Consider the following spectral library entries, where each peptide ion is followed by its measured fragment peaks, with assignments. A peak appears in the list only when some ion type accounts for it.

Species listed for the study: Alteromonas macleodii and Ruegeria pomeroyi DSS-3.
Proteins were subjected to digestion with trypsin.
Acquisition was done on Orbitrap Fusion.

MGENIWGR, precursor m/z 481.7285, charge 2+
158.092 5 y(1)-NH3
159.076 4 int. GE-CO
159.091 11 imm(W)
161.074 9 a(2)
175.119 20 y(1)
187.071 9 int. GE
189.069 28 b(2)
200.139 6 int. NI-CO
215.114 4 y(2)-NH3
226.082 4 int. EN-H2O
228.134 4 int. NI
232.140 31 y(2)
244.090 6 int. EN
283.103 2 int. GEN-H2O
300.170 2 int. IW
301.114 14 int. GEN
318.111 11 b(3)
357.175 2 int. ENI
401.192 14 y(3)-NH3
414.198 5 int. GENI
415.128 4 b(4)-NH3
418.219 74 y(3)
432.154 6 b(4)
473.216 2 parent-NH3++
517.243 3 a(5)
531.303 25 y(4)
545.238 2 b(5)
628.319 9 y(5)-NH3
645.345 48 y(5)
756.377 4 y(6)-H2O
757.366 4 y(6)-NH3
774.388 24 y(6)
813.399 5 y(7)-H2O
814.385 11 y(7)-NH3
831.409 100 y(7)
Chance of being right: 0.99

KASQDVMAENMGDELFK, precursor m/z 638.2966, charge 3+
173.055 8 int. GD
173.092 10 int. AE-CO
175.090 8 int. MA-CO
200.139 7 b(2)
201.087 21 int. AE
203.084 9 int. MA
216.097 7 int. SQ
243.133 7 int. EL
244.093 12 int. QD
245.076 8 int. DE
294.181 47 y(2)
302.098 21 int. GDE
315.129 10 int. AEN
315.166 6 b(6)++
331.124 13 int. SQD
358.161 6 int. DEL
407.265 18 y(3)
415.182 13 int. GDEL
430.193 10 int. SQDV
512.247 10 b(5)-H2O
518.296 9 y(4)-H2O
530.256 49 b(5)
536.308 23 y(4)
601.331 13 a(6)
611.316 8 b(6)-H2O
612.303 8 b(6)-NH3
629.324 86 b(6)
651.333 14 y(5)
708.355 100 y(6)
760.364 55 b(7)
831.401 36 b(8)
839.394 30 y(7)
936.411 15 y(8)-NH3
953.438 31 y(8)
960.445 21 b(9)
1065.453 16 y(9)-NH3
1074.486 20 b(10)
1082.482 10 y(9)
1136.492 13 y(10)-NH3
1153.519 12 y(10)
Chance of being right: 0.99

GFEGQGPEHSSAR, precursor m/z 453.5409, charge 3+
155.080 4 int. GP
158.093 4 y(1)-NH3
159.076 9 int. SA
169.061 18 int. EG-H2O
175.119 25 y(1)
177.102 100 a(2)
186.088 9 int. GQ
187.072 5 int. EG
205.098 19 b(2)
227.103 6 int. PE
279.144 6 y(5)++
333.190 6 y(3)
354.143 5 int. EHS
420.220 28 y(4)
420.703 39 y(8)++
476.219 23 y(9)-NH3++
513.244 22 y(10)++
557.278 31 y(5)
568.756 20 y(11)-H2O++
577.765 9 y(11)++
783.374 7 y(7)
840.395 26 y(8)
Chance of being right: 0.99

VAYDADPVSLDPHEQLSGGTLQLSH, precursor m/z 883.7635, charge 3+
156.077 100 y(1)
171.112 61 b(2)
225.098 24 y(2)-H2O
243.108 79 y(2)
266.149 12 int. PVS-H2O
284.160 21 int. PVS
302.098 20 int. DAD
312.154 13 int. DPV
334.176 14 b(3)
350.134 63 int. AYD
356.192 34 y(3)
364.160 14 int. PHE
421.170 19 int. AYDA
449.204 23 b(4)
465.161 57 int. YDAD
467.223 10 y(4)-NH3
484.252 13 y(4)
492.222 14 int. PHEQ
512.271 76 int. PVSLD
605.304 30 int. PHEQL
635.267 19 b(6)
703.853 14 y(13)++
743.873 11 y(14)-NH3++
752.379 80 y(14)++
812.425 19 y(8)
899.457 32 y(9)
909.952 18 y(17)++
1008.014 49 y(19)++
1012.541 16 y(10)
1123.576 13 y(11)-NH3
1269.642 22 y(12)
1503.754 69 y(14)
Chance of being right: 0.99

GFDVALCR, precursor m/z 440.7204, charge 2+
157.133 3 int. AL-CO
158.092 4 y(1)-NH3
171.113 5 int. VA
175.119 16 y(1)
177.102 100 a(2)
185.128 3 int. AL
187.107 16 int. DV-CO
205.097 33 b(2)
215.102 8 int. DV
217.099 2 int. LC
235.107 1 int. FD-CO
261.101 12 y(2)-NH3
263.102 9 int. FD
278.127 7 y(2)
286.139 12 int. DVA
288.137 2 int. ALC
320.123 30 b(3)
374.185 7 y(3)-NH3
391.211 17 y(3)
399.223 1 int. DVAL
431.715 2 parent-H2O++
433.207 1 int. FDVA
445.222 5 y(4)-NH3
462.249 63 y(4)
544.291 1 y(5)-NH3
561.317 41 y(5)
658.332 3 y(6)-H2O
659.321 3 y(6)-NH3
676.343 70 y(6)
Chance of being right: 0.99